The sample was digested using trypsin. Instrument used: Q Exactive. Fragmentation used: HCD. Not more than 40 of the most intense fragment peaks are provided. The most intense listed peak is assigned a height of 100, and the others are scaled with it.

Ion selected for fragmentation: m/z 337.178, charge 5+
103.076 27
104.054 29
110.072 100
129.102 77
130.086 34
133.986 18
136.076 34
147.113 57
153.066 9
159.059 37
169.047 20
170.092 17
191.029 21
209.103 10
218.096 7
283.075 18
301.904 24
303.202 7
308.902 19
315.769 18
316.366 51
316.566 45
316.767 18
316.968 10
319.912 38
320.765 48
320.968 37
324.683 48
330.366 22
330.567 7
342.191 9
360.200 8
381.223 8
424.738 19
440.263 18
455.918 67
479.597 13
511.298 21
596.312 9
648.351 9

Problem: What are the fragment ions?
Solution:
ion	m/z
y1	147.113
y3	303.202
y4	440.263
y5	511.298
y6	648.351
y6++	324.683
y7++	381.223
y8++	424.738
y12+++	455.918
y13+++	479.597
y1-H2O	129.102
y1-NH3	130.086
a2	218.096
HA internal	209.103
Imm-M	104.054
Imm-H	110.072
Imm-Y	136.076

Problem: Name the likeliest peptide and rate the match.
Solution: NMATRPYSIHAHGVK (high, 99%)

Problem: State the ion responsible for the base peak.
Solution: For m/z 110.072, the assignment is Imm-H: the immonium ion of histidine.

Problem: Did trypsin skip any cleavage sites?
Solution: None were missed.